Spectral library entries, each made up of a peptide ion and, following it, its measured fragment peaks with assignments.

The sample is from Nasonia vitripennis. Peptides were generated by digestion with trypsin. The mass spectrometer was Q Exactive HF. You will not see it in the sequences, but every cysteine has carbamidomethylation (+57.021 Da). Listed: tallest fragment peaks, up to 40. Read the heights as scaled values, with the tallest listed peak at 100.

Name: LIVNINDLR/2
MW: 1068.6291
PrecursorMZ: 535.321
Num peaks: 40
84.081 7
86.097 100 Imm-L/I
104.053 8
110.071 5
120.081 19
129.102 9
136.075 11
146.063 4
147.112 4
157.133 7
169.133 8
175.118 13 y1
185.128 10
185.164 5
197.128 8
199.180 60 a2
200.139 11 NI-CO internal
201.123 4
214.119 6 VN internal
215.138 5
221.092 4
227.175 35 b2
228.134 7 NI internal
232.140 29
288.202 25 y2
292.129 6
299.060 14
341.189 6
395.203 14
415.034 4
442.751 5
474.234 4
517.273 10 y4
630.356 12 y5
688.375 10
727.384 5
744.398 30 y6
842.442 8
843.465 56 y7
884.496 11
Reliability: very strong

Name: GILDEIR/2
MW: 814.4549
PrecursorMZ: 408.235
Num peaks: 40
69.070 4
70.066 8
72.081 14
74.060 4
75.056 4
84.045 3 Imm-E-H2O
84.081 15
86.097 100 Imm-L/I
102.055 2 Imm-E
104.053 4
110.071 5
120.081 23
129.102 11
130.086 4
136.075 6
143.118 74 a2
147.112 7
171.112 17 b2
175.119 12 y1
185.164 2
199.180 2
201.123 5 LD-CO internal
217.082 3
229.117 3 LD internal
233.164 3
249.122 2
288.203 13 y2
294.179 5
302.508 1
348.123 2
358.168 4
417.244 12 y3
426.232 1
443.260 1
454.226 2
471.257 6
532.271 18 y4
540.246 2
641.295 4
645.354 19 y5
Reliability: strong

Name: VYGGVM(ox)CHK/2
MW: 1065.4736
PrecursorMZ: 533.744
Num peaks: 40
84.081 22 Imm-K-NH3
86.097 5
110.071 9 Imm-H
129.102 43 y1-H2O
130.086 23 y1-NH3
136.076 98 Imm-Y
147.113 50 y1
175.119 5
221.087 4
225.043 4
235.144 100 a2
239.094 14
263.139 19 b2
284.172 4 y2
303.203 4
349.187 4
356.209 5
370.680 3 y7-CH4SO²⁺
402.679 24 y7²⁺
404.251 35
444.199 4 y3
452.209 10 y8-CH4SO²⁺
484.209 28 y8²⁺
492.227 4
492.725 4
501.748 5 p-CH4SO²⁺
524.732 3
525.267 5
525.762 12
591.233 9 y4
740.349 38 y7-CH4SO
747.324 13 y6
793.389 9
804.347 69 y7
806.344 5
822.375 30
893.445 25
903.416 5 y8-CH4SO
921.444 21
967.411 5 y8
Reliability: very strong

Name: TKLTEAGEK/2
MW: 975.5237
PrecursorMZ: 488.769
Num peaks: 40
70.066 7
72.081 11
84.045 3 Imm-E-H2O
84.081 30 Imm-K-NH3
86.097 8 Imm-L/I
87.056 3
88.040 9
102.055 3 Imm-E
110.071 8
120.081 3
129.102 100 y1-H2O
130.086 13 y1-NH3
136.075 9
147.112 25 y1
175.118 12
195.076 9
229.093 4
230.149 13 b2
246.181 14
283.143 16
333.175 3 y3
334.197 7
343.234 3 b3
350.725 3
393.886 3
404.212 4 y4
418.994 14
438.243 4 y8²⁺
440.220 3
478.761 7
479.264 14
479.766 16 p-H2O²⁺
560.766 7
616.286 4 y6-H2O
625.787 4
634.304 14 y6
667.385 10
699.436 9
729.375 4 y7-H2O
747.387 29 y7
Reliability: very strong

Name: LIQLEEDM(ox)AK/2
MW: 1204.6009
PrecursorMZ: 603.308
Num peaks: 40
84.045 12 Imm-E-H2O
84.081 9 Imm-K-NH3
86.097 68 Imm-L/I
101.071 32 Imm-Q
102.055 9 Imm-E
110.071 11
120.081 9
129.102 25 y1-H2O
130.086 6 y1-NH3
136.075 4
147.113 14 y1
175.118 2
197.128 17
199.180 100 a2
214.155 7 IQ-CO internal
218.149 6 y2
225.123 9
227.175 31 b2
242.149 14 IQ internal
301.185 4 y3-CH4SO
354.165 4
355.233 25 b3
360.644 6 y6-H2O²⁺
365.184 11 y3
449.217 10
480.211 13 y4
481.217 33 y8-H2O²⁺
545.255 6 y5-CH4SO
609.253 19 y5
674.297 9 y6-CH4SO
720.280 9 y6-H2O
738.296 33 y6
787.385 20 y7-CH4SO
851.381 38 y7
897.421 5
898.411 17
915.435 16 y8-CH4SO
961.433 11 y8-H2O
962.414 27 y8-NH3
979.437 27 y8
Reliability: very strong

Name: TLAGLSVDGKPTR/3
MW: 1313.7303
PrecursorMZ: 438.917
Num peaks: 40
101.071 12
102.055 5
104.053 10
110.071 15
113.071 8
120.081 20
129.102 31
130.086 10
136.075 10
143.117 11
147.112 17
161.074 5
175.119 10 y1
187.144 100 a2
191.118 5
197.128 5 b2-H2O
215.139 31 b2
241.082 5
242.149 6 LAG internal
243.134 5
260.197 9
272.171 6
301.127 8
311.171 7
373.221 16 y3
382.690 6
400.229 6
430.235 19 y8²⁺
487.331 14
515.287 11 y10²⁺
545.280 6
550.805 28 y11²⁺
558.335 18 y5
561.258 9
618.367 8
658.354 5
660.332 13
673.362 25 y6
772.431 13 y7
859.462 19 y8
Reliability: very strong